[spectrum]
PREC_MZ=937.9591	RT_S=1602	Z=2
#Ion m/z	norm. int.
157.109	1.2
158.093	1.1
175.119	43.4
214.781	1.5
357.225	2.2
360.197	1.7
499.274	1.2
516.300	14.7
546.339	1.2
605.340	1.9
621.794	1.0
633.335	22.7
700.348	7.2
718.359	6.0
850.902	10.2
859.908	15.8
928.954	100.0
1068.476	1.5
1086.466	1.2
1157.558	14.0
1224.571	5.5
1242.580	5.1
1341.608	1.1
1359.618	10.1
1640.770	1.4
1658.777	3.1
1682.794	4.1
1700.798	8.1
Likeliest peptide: LSRFEPPQSDSDGQRR
Certainty: probable
Not ruled out: none in contention
Mods: none; Elemental formula: C77H123N27O28; Calculated mass: 1873.9031 Da; Mass error: +0.3 ppm; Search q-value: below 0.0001; Protein: U2 snRNP-associated SURP motif-containing protein (U2surp, Q6NV83); Neutral mass: 1873.904 Da
Assignments: 175.119 = y_1; 516.300 = y_4; 718.359 = y_6; 1242.580 = y_11; 621.794 = y_11(2+); 357.225 = b_3; 633.335 = b_5; 1157.558 = b_10; 1359.618 = b_12; 1700.798 = b_15; 850.902 = b_15(2+); 157.109 = y_1-18; 158.093 = y_1-17; 499.274 = y_4-17; 700.348 = y_6-18; 1224.571 = y_11-18; 1341.608 = b_12-18; 1682.794 = b_15-18; 605.340 = a_5; 928.954 = p-18(2+)

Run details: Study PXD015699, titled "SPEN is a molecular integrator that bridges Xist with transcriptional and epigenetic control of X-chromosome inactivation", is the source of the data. The sample was taken from Mus musculus. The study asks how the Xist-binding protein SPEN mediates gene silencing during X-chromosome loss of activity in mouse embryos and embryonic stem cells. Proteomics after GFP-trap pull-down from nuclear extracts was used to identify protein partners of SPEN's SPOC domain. Sample conditions: material: nuclear extract; extract: GFP-trap immunoprecipitate. Enzyme used for proteolysis: trypsin. The peptide ions were fragmented by HCD; the mass spectrometer was Q Exactive HF-X.